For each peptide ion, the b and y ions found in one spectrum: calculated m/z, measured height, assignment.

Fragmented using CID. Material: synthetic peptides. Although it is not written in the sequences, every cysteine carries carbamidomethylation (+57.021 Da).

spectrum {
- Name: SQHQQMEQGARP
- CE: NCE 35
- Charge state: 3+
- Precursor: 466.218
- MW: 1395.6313
   ProductMz    rel. int.        label
--------------------------------------
     172.108           45         y3++
     177.082           43         b3++
     216.098          556           b2
     241.111          360         b4++
     264.648         1127         y5++
     272.172         1412           y2
     305.141          910         b5++
     329.169          728         y6++
     343.209         2388           y3
     353.157         3704           b3
     370.661         3145         b6++
     394.690         2549         y7++
     400.230         9951           y4
     435.182        10000         b7++
     458.719          453         y8++
     481.215         1318           b4
     499.211         4998         b8++
     527.722          827         b9++
     528.289         9844           y5
     563.241         1997        b10++
     591.278         2358        y10++
     609.274         3840           b5
     641.291         4529        b11++
     655.307         1493        y11++
     657.331         3870           y6
     740.314         1277           b6
     788.372          610           y7
     869.357         1221           b7
    1044.489           20           y9
}

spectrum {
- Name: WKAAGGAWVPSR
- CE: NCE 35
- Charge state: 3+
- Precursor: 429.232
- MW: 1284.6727
   ProductMz    rel. int.        label
--------------------------------------
     158.094           34         b2++
     175.119           26           y1
     180.106          922         y3++
     229.640          666         y4++
     262.151          349           y2
     286.153          271         b6++
     315.182          144           b2
     321.672          966         b7++
     322.679         2242         y5++
     358.198          154         y6++
     359.204         8525           y3
     386.219           84           b3
     386.709           84         y7++
     414.711         3147         b8++
     415.219         1531         y8++
     457.256           58           b4
     458.272         2250           y4
     464.245        10000         b9++
     486.257           81        y10++
     512.772           49        b10++
     514.277          251           b5
     556.288           73        b11++
     571.299          114           b6
     642.336         1182           b7
     644.352          670           y5
     715.389            5           y6
     772.410            9           y7
     828.415          984           b8
     829.432          386           y8
     927.484          423           b9
}

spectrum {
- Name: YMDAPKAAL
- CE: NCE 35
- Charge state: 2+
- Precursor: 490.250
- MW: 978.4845
   ProductMz    rel. int.        label
--------------------------------------
     203.139          187           y2
     250.166           22         y5++
     274.176           34           y3
     295.111         2637           b2
     343.198           18         y7++
     389.184          284         b7++
     402.271          115           y4
     408.718          243         y8++
     410.138         1556           b3
     424.702          911         b8++
     481.175         3438           b4
     499.324         2468           y5
     570.361         1271           y6
     578.228           79           b5
     685.388        10000           y7
     706.323           82           b6
     777.360          265           b7
     816.428          346           y8
     848.397         1589           b8
}

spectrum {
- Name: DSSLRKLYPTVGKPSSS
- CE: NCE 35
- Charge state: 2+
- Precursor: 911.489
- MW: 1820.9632
   ProductMz    rel. int.        label
--------------------------------------
     280.114          191           y3
     290.098           82           b3
     377.167         2074           y4
     403.182           63           b4
     430.230           17         y9++
     482.267           57         b8++
     505.262          460           y5
     511.761           47        y10++
     559.283          833           b5
     562.283         1791           y6
     568.303           57        y11++
     581.317          144        b10++
     630.851         1003        b11++
     632.351           92        y12++
     659.362          398        b12++
     661.352          537           y7
     687.378         1061           b6
     710.401          231        y13++
     723.409         8560        b13++
     762.399          246           y8
     766.943          383        y14++
     771.936          420        b14++
     800.462         2815           b7
     810.459          478        y15++
     815.452          637        b15++
     853.975         8218        y16++
     859.452         9365           y9
     963.526        10000           b8
    1022.515         2437          y10
    1060.579          449           b9
    1135.599          512          y11
    1161.626          826          b10
    1260.695         3206          b11
    1263.694          568          y12
    1317.716         1100          b12
    1419.795          122          y13
    1445.811         5215          b13
    1532.880           42          y14
    1542.864            4          b14
    1619.911           22          y15
}

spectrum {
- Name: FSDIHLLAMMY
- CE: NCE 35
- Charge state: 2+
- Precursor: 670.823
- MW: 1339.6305
   ProductMz    rel. int.        label
--------------------------------------
     235.108          392           b2
     313.122         4417           y2
     350.135          201           b3
     439.717           17         y7++
     444.162         1465           y3
     449.245           45         b8++
     463.219          193           b4
     496.259           14         y8++
     514.765         3757         b9++
     515.199         3757           y4
     580.286         6343        b10++
     597.288           38        y10++
     600.278          393           b5
     628.283          417           y5
     713.362          771           b6
     741.367          244           y6
     826.446         3696           b7
     878.426          428           y7
     897.483         3882           b8
     991.510          152           y8
    1028.523        10000           b9
    1106.537          325           y9
    1159.564         3516          b10
    1193.569           52          y10
}